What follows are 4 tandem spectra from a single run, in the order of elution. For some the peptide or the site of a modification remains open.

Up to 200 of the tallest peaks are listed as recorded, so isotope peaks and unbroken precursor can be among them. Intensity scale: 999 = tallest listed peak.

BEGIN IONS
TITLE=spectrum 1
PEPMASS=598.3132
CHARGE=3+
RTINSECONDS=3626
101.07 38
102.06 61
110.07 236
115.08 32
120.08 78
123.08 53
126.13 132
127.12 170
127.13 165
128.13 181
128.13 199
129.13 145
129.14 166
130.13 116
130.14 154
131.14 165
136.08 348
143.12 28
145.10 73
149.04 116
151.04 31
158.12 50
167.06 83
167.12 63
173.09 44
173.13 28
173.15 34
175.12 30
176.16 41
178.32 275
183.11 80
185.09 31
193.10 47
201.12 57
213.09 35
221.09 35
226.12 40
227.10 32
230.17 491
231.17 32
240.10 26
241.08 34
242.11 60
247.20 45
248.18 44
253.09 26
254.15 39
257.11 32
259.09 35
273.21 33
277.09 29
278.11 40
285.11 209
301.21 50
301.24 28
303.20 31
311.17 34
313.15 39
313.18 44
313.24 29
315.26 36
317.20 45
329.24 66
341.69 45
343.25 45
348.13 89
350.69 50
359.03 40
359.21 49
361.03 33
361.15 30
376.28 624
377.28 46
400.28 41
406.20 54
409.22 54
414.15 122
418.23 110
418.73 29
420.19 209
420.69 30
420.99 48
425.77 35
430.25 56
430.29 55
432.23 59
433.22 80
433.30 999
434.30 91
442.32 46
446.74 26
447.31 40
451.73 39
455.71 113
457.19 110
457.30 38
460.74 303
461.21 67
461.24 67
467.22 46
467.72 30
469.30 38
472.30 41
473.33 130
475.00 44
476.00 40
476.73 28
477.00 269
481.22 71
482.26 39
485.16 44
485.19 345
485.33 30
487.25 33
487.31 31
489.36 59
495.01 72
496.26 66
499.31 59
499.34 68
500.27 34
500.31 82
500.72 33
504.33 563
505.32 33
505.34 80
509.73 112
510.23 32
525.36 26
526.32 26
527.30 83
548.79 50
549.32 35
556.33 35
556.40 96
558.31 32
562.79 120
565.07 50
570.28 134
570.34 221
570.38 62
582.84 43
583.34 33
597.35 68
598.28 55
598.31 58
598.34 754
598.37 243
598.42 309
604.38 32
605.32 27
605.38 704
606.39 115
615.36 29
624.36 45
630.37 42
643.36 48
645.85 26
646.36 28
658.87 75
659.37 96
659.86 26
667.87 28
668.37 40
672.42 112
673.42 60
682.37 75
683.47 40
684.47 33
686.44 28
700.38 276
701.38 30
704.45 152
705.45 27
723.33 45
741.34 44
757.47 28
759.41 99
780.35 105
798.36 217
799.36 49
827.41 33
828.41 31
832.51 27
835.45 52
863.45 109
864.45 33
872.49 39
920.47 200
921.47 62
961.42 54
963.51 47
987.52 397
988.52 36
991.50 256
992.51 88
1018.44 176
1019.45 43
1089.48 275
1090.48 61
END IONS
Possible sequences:
1) [TMT6plex]-SLS[Phospho]GSGYGAVTAGK[TMT6plex] | very strong, 98%
Identified fragments:
mz,ion
376.28,y1
433.30,y2
504.33,y3
605.38,y4
303.20,y4++
704.45,y5
832.51,y7
317.20,b1
430.29,b2
741.34,b5
798.36,b6
961.42,b7
1018.44,b8
1089.48,b9
487.31,y3-NH3
686.44,y5-H2O
499.31,b3-H3PO4
556.33,b4-H3PO4
643.36,b5-H3PO4
723.33,b5-H2O
700.38,b6-H3PO4
780.35,b6-H2O
863.45,b7-H3PO4
920.47,b8-H3PO4
991.50,b9-H3PO4
145.10,internal TA-CO
173.09,internal TA
173.13,internal VT-CO
183.11,internal VT-H2O
193.10,internal GY-CO
201.12,internal VT
221.09,internal GY
278.11,internal GYG
136.08,imm. Y
230.17,whole tag
126.13,reporter
127.12,reporter
127.13,reporter
128.13,reporter
128.13,reporter
129.13,reporter
129.14,reporter
130.13,reporter
130.14,reporter
131.14,reporter
231.17,whole tag isotope
377.28,y1 isotope
434.30,y2 isotope
505.34,y3 isotope
606.39,y4 isotope
701.38,b6-H3PO4 isotope
705.45,y5 isotope
799.36,b6 isotope
864.45,b7-H3PO4 isotope
921.47,b8-H3PO4 isotope
992.51,b9-H3PO4 isotope
1019.45,b8 isotope
1090.48,b9 isotope

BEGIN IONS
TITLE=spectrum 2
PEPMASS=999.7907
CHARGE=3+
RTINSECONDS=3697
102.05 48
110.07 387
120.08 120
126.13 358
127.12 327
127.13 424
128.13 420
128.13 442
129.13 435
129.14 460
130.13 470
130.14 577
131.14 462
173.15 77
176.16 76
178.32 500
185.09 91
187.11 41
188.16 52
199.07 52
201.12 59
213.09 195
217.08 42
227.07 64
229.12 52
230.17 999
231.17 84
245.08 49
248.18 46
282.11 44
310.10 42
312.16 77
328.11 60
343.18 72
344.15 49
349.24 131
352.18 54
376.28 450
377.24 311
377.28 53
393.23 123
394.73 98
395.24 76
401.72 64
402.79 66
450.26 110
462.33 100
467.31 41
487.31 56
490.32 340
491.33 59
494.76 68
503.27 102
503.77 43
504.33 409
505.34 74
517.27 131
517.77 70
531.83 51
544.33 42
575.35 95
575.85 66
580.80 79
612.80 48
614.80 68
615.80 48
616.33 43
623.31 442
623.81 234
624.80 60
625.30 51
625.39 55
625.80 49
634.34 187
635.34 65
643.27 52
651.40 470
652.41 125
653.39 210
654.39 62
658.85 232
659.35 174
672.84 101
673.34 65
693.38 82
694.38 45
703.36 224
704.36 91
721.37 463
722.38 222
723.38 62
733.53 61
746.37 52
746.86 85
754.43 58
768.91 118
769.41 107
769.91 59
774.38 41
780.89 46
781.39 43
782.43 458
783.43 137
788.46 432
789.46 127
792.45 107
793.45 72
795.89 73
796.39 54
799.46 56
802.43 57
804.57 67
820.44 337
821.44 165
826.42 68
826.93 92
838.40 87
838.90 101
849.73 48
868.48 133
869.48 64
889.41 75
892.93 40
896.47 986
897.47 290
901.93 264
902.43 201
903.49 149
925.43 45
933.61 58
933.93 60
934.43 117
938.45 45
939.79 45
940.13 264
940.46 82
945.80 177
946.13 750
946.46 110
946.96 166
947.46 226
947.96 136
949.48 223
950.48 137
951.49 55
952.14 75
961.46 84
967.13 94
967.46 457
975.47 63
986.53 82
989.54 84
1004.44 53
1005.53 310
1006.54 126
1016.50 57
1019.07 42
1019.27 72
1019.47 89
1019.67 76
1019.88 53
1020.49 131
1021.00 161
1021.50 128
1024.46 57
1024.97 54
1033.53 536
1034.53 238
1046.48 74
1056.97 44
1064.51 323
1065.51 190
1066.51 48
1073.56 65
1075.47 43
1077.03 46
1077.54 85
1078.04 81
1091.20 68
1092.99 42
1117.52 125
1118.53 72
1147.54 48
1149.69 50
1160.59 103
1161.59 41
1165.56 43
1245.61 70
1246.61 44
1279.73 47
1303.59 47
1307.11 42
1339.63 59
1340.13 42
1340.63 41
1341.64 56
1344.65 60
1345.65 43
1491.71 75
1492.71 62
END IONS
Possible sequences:
1) [TMT6plex]-FIYENHPDVFS[Phospho]DSSM[Oxidation]DHFQK[TMT6plex] | strong, 95%
Identified fragments:
mz,ion
376.28,y1
504.33,y2
651.40,y3
788.46,y4
394.73,y4++
903.49,y5
612.80,y8++
1339.63,y9
377.24,b1
490.32,b2
653.39,b3
782.43,b4
896.47,b5
1033.53,b6
517.27,b6++
1245.61,b8
623.31,b8++
672.84,b9++
487.31,y2-NH3
986.53,y6-CH4SO
1073.56,y7-CH4SO
1160.59,y8-CH4SO
580.80,y8-CH4SO++
933.93,y14-H3PO4++
1016.50,b6-NH3
614.80,b8-NH3++
780.89,b11-H3PO4++
838.40,b12-H3PO4++
925.43,b14-H3PO4++
349.24,a1
462.33,a2
625.39,a3
754.43,a4
868.48,a5
1005.53,a6
967.13,parent-H3PO4+++
312.16,internal PDV
102.05,imm. E
110.07,imm. H
120.08,imm. F
230.17,whole tag
126.13,reporter
127.12,reporter
127.13,reporter
128.13,reporter
128.13,reporter
129.13,reporter
129.14,reporter
130.13,reporter
130.14,reporter
131.14,reporter
231.17,whole tag isotope
377.28,y1 isotope
395.24,y4++ isotope
491.33,b2 isotope
505.34,y2 isotope
517.77,b6++ isotope
623.81,b8++ isotope
652.41,y3 isotope
654.39,b3 isotope
673.34,b9++ isotope
781.39,b11-H3PO4++ isotope
783.43,b4 isotope
789.46,y4 isotope
838.90,b12-H3PO4++ isotope
869.48,a5 isotope
897.47,b5 isotope
934.43,y14-H3PO4++ isotope
1006.54,a6 isotope
1034.53,b6 isotope
1161.59,y8-CH4SO isotope
1246.61,b8 isotope
1340.63,y9 isotope
1341.64,y9 2nd isotope

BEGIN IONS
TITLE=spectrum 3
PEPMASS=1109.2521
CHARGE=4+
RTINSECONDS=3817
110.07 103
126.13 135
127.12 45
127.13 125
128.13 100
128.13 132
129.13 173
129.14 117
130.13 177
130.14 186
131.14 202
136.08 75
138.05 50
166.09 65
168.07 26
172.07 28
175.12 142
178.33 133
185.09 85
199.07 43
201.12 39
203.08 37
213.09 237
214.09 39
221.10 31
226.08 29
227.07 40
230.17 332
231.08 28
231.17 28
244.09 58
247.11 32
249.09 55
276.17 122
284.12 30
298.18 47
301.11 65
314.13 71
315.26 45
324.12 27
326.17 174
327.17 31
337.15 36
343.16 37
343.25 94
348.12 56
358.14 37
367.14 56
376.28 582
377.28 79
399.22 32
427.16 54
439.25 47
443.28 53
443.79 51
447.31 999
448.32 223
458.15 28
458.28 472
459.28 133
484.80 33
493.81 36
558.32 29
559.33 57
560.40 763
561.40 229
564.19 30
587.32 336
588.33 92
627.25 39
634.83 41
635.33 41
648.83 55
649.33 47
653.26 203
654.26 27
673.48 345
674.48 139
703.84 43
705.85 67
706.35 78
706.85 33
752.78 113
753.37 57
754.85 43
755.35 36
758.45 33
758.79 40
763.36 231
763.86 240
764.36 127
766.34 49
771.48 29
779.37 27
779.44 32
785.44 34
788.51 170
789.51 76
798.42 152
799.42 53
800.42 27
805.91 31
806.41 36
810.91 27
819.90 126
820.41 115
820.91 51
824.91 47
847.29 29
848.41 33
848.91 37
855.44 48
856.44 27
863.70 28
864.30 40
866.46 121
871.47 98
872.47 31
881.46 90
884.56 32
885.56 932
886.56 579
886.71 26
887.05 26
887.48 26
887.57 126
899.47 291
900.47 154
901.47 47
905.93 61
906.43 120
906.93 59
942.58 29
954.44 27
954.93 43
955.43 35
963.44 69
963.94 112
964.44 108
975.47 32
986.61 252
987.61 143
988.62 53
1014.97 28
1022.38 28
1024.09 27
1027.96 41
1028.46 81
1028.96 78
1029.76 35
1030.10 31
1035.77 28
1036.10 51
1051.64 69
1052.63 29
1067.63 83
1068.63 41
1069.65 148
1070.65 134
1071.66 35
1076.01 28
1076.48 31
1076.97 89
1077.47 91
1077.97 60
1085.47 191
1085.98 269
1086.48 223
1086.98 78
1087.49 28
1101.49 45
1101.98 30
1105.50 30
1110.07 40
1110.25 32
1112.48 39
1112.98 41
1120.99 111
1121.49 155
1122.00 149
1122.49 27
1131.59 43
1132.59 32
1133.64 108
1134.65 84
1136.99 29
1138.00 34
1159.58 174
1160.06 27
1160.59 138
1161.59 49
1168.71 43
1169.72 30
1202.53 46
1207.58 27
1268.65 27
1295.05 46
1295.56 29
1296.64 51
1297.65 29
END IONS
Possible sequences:
1) [TMT6plex]-IDEPNTPYHNMIGDDEDAY[Phospho]SDSEGNEVMTPDILAK[TMT6plex] | very weak, 30%
2) [TMT6plex]-IDEPNTPYHNMIGDDEDAYS[Phospho]DSEGNEVMTPDILAK[TMT6plex] | very weak, 30%
3) [TMT6plex]-IDEPNTPYHNMIGDDEDAYSDS[Phospho]EGNEVMTPDILAK[TMT6plex] | very weak, 30%
Identified fragments, assuming the first:
mz,ion
376.28,y1
447.31,y2
560.40,y3
673.48,y4
788.51,y5
885.56,y6
443.28,y6++
986.61,y7
493.81,y7++
559.33,y8++
343.25,b1
458.28,b2
587.32,b3
798.42,b5
899.47,b6
1159.58,b8
1296.64,b9
648.83,b9++
705.85,b10++
771.48,y5-NH3
484.80,y7-H2O++
881.46,b6-H2O
315.26,a1
871.47,a6
1131.59,a8
1268.65,a9
172.07,internal GN
185.09,internal PD-CO
213.09,internal PD
226.08,internal NE-H2O
244.09,internal NE
301.11,internal EGN
314.13,internal TPD
326.17,internal PDI
343.16,internal NEV
439.25,internal PDIL
110.07,imm. H
136.08,imm. Y
230.17,whole tag
126.13,reporter
127.12,reporter
127.13,reporter
128.13,reporter
128.13,reporter
129.13,reporter
129.14,reporter
130.13,reporter
130.14,reporter
131.14,reporter
214.09,internal PD isotope
231.17,whole tag isotope
327.17,internal PDI isotope
377.28,y1 isotope
443.79,y6++ isotope
448.32,y2 isotope
459.28,b2 isotope
561.40,y3 isotope
588.33,b3 isotope
649.33,b9++ isotope
674.48,y4 isotope
706.35,b10++ isotope
706.85,b10++ 2nd isotope
789.51,y5 isotope
799.42,b5 isotope
800.42,b5 2nd isotope
872.47,a6 isotope
886.56,y6 isotope
900.47,b6 isotope
901.47,b6 2nd isotope
987.61,y7 isotope
988.62,y7 2nd isotope
1132.59,a8 isotope
1160.59,b8 isotope
1161.59,b8 2nd isotope
1297.65,b9 isotope

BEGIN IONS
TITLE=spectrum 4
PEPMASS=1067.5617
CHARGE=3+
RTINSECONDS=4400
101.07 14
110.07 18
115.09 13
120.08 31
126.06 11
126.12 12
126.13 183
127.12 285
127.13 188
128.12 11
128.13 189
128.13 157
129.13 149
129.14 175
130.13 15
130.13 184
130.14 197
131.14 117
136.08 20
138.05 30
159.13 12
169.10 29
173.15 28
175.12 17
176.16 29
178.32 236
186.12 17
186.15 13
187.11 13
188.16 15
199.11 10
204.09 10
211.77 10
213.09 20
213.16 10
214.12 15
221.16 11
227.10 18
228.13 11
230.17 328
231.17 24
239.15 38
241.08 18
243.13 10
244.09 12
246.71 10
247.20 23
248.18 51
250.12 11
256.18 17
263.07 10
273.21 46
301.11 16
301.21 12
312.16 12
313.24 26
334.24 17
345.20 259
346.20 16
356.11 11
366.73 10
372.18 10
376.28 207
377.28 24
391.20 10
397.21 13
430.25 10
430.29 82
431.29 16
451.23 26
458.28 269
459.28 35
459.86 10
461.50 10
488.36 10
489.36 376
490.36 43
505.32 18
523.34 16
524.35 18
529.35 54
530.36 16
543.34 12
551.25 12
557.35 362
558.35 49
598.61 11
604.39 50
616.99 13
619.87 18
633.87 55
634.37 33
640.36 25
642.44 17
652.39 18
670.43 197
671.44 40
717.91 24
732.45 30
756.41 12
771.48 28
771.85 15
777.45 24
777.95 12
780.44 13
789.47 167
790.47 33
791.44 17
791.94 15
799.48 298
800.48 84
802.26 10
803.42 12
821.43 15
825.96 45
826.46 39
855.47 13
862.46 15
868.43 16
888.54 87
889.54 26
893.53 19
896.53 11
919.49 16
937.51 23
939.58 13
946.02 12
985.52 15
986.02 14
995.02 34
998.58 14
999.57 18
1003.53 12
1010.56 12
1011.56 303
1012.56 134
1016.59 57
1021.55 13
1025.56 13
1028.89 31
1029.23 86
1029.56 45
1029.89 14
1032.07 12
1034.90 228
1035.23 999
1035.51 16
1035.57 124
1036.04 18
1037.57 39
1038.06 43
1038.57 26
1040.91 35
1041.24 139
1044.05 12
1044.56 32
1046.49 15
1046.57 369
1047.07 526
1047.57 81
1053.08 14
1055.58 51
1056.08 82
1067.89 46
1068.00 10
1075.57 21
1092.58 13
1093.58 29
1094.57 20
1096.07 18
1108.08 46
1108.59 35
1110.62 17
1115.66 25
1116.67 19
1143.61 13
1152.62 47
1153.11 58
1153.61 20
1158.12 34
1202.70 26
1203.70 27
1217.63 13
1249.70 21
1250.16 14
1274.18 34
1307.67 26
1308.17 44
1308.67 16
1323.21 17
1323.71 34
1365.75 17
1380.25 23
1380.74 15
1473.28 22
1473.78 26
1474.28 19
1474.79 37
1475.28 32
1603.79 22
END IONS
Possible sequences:
1) [TMT6plex]-DLVIEPDVRPAFS[Phospho]SYSVQVGQDLK[TMT6plex] | strong, 90%
2) [TMT6plex]-DLVIEPDVRPAFSS[Phospho]YSVQVGQDLK[TMT6plex] | very weak, 5%
Identified fragments, assuming the first:
mz,ion
376.28,y1
489.36,y2
604.39,y3
732.45,y4
366.73,y4++
789.47,y5
888.54,y6
1016.59,y7
1115.66,y8
1202.70,y9
1365.75,y10
345.20,b1
458.28,b2
557.35,b3
670.43,b4
799.48,b5
896.53,b6
1011.56,b7
1110.62,b8
633.87,b9++
717.91,b11++
791.44,b12++
998.58,y7-H2O
999.57,y7-NH3
1046.57,y17-H3PO4++
1152.62,y19-H3PO4++
1323.21,y22-H3PO4++
1249.70,b9-NH3
825.96,b13-H3PO4++
1044.05,b17-H3PO4++
1108.08,b18-H3PO4++
1250.16,b21-H3PO4++
1307.67,b22-H3PO4++
430.29,a2
529.35,a3
642.44,a4
771.48,a5
1034.90,parent-H3PO4+++
169.10,internal PA
187.11,internal SV
199.11,internal EP-CO
213.09,internal PD
213.16,internal LV
227.10,internal EP
228.13,internal VQ
243.13,internal IE
244.09,internal QD
256.18,internal VR
301.11,internal GQD
312.16,internal PDV
101.07,imm. Q
120.08,imm. F
136.08,imm. Y
230.17,whole tag
126.12,reporter
126.13,reporter
127.12,reporter
127.13,reporter
128.12,reporter
128.13,reporter
128.13,reporter
129.13,reporter
129.14,reporter
130.13,reporter
130.13,reporter
130.14,reporter
131.14,reporter
231.17,whole tag isotope
346.20,b1 isotope
377.28,y1 isotope
431.29,a2 isotope
459.28,b2 isotope
490.36,y2 isotope
530.36,a3 isotope
558.35,b3 isotope
634.37,b9++ isotope
671.44,b4 isotope
790.47,y5 isotope
791.94,b12++ isotope
800.48,b5 isotope
826.46,b13-H3PO4++ isotope
889.54,y6 isotope
1012.56,b7 isotope
1047.07,y17-H3PO4++ isotope
1047.57,y17-H3PO4++ 2nd isotope
1108.59,b18-H3PO4++ isotope
1116.67,y8 isotope
1153.11,y19-H3PO4++ isotope
1153.61,y19-H3PO4++ 2nd isotope
1203.70,y9 isotope
1308.17,b22-H3PO4++ isotope
1308.67,b22-H3PO4++ 2nd isotope
1323.71,y22-H3PO4++ isotope

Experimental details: Source organism: Mus musculus. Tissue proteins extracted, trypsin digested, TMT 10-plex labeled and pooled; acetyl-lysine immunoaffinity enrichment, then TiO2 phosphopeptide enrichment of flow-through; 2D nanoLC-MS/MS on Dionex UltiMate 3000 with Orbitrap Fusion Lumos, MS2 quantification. Sample conditions: strain: C57BL/6J; material: quadriceps muscle; extract: TiO2 phosphopeptide enrichment (acetyl-lysine flow-through); sex: male; mixed groups: young, aged, aged + Corylin, pooled reference. The digesting enzyme was trypsin. Spectra were acquired on Orbitrap Fusion Lumos.